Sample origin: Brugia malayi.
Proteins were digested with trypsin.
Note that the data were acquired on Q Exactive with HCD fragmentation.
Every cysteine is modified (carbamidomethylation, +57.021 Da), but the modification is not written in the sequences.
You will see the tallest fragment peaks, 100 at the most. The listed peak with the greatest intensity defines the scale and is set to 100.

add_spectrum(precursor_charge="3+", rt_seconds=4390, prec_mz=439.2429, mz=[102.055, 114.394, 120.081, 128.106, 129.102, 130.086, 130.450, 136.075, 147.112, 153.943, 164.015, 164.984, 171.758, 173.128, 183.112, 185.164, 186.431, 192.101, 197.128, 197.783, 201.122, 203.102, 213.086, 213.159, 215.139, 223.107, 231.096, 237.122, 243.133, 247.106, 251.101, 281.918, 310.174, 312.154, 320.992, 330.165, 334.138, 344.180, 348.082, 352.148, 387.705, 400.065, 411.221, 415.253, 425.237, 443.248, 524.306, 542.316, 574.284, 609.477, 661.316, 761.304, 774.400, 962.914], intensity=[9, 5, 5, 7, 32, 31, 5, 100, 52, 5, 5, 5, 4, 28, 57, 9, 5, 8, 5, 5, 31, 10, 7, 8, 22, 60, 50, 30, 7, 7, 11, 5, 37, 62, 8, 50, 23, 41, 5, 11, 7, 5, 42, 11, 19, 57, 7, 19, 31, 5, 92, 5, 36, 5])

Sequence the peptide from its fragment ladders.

Given a precursor m/z of 439.2429 and a charge of 3+, the neutral mass equals 1314.707 Da.

We read the y series from the C-terminus, starting from water plus a proton (19.018):
y1 147.112: +128.094 = K
y2 310.174: +163.062 = Y
y3 411.221: +101.047 = T
y4 574.284: +163.063 = Y
y5 661.316: +87.032 = S
y6 774.400: +113.084 = L/I
From the last y ion to the intact peptide (MH+): 541.31 = residues left unassigned

b series, read from the N-terminus, beginning at a proton (1.007):
b2 201.122: +200.115 = tentatively L/I + S, or T + V, order unknown
b3 330.165: +129.043 = E
b4 443.248: +113.083 = L/I
b5 542.316: +99.068 = V

These steps get as far as (200.115 Da)ELVLSYTYK, leaving the gaps open. Any L could be I.

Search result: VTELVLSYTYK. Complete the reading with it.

- VT: calculated 200.116, observed 200.115
Its calculated mass is 1314.707 Da, and the precursor gives 1314.707.

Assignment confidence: 99%
Fragment matches: imm Y at 136.075; y5 at 661.316; b3-H2O at 312.154; int. SY-CO at 223.107; b2-H2O at 183.112; b4 at 443.248; y1 at 147.112; b3 at 330.165; int. TE at 231.096; y3 at 411.221; int. TEL at 344.180; y2 at 310.174; y6 at 774.400; y1-H2O at 129.102; b2 at 201.122; y4 at 574.284; y1-NH3 at 130.086; a2 at 173.128; int. SYT-H2O at 334.138; int. EL-CO at 215.139; b4-H2O at 425.237; b5 at 542.316; int. SYT at 352.148; int. SY at 251.101; a4 at 415.253; int. TE-CO at 203.102; int. LV-CO at 185.164; imm E at 102.055; int. LV at 213.159; y6^2 at 387.705; int. TE-H2O at 213.086; int. EL at 243.133; b5-H2O at 524.306